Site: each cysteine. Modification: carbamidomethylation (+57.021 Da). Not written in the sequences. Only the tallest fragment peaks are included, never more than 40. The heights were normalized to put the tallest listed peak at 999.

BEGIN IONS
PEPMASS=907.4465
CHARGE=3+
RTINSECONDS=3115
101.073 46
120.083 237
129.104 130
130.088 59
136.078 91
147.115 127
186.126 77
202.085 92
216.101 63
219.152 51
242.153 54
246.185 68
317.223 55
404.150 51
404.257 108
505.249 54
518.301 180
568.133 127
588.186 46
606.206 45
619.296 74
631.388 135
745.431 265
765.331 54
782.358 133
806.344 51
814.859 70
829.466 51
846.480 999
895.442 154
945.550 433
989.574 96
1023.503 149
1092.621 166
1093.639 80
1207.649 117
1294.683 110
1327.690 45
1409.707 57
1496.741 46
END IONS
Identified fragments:
| m/z | ion |
|---|---|
| 147.115 | y1 |
| 246.185 | y2 |
| 317.223 | y3 |
| 404.257 | y4 |
| 518.301 | y5 |
| 631.388 | y6 |
| 745.431 | y7 |
| 846.480 | y8 |
| 945.550 | y9 |
| 1092.621 | y10 |
| 1207.649 | y11 |
| 1294.683 | y12 |
| 1409.707 | y13 |
| 1496.741 | y14 |
| 186.126 | b2 |
| 505.249 | b5 |
| 619.296 | b6 |
| 782.358 | b7 |
| 895.442 | b8 |
| 1023.503 | b9 |
| 814.859 | b15(2+) |
| 129.104 | y1-H2O |
| 130.088 | y1-NH3 |
| 765.331 | b7-NH3 |
| 806.344 | b15-NH3(2+) |
| 202.085 | SN internal |
| 216.101 | QS internal |
| 242.153 | LQ internal |
| 101.073 | immonium Q |
| 120.083 | immonium F |
| 136.078 | immonium Y |
Best candidate: GKDGFNYLQSNSDSDFVTNLNSAVK (99%)
Monoisotopic mass: 2719.2726 Da; Matched intensity: 88%; Cleavages seen: 20 of 24

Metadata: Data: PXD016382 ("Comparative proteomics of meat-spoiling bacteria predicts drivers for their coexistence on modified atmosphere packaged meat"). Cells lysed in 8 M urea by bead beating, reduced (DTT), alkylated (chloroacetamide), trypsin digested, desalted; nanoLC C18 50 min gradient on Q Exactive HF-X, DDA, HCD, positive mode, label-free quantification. Protease: trypsin. MS/MS on Q Exactive HF-X, fragmentation by HCD.